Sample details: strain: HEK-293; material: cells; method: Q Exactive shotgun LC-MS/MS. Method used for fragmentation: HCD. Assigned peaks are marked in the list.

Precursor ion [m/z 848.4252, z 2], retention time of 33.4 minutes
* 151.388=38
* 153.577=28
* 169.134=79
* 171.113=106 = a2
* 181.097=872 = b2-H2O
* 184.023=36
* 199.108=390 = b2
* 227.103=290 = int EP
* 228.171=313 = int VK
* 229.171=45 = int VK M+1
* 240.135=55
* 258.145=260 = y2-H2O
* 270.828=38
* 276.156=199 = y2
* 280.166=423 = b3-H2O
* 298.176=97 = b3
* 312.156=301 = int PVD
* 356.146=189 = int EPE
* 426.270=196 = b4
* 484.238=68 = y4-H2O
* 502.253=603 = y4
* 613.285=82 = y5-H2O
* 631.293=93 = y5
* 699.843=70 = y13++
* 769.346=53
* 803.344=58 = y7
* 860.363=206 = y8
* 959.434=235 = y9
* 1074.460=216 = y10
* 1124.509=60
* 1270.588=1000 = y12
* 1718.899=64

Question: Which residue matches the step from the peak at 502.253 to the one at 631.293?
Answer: The residue mass of glutamate (E) is 129.043, which matches the gap of 129.040.

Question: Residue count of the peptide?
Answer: 16 residues in total.

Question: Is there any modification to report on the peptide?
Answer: Modifications to report: none.

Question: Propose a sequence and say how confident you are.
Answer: PTVKPVDVGGDEPEEK
Conf.: secure, 99%

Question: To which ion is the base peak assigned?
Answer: At m/z 1270.588 the ion is y12, which denotes the last 12 residues (PVDVGGDEPEEK), charge 1+.

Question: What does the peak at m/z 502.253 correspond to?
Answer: The peak at m/z 502.253 belongs to y4, i.e. the last 4 residues (PEEK), charge 1+.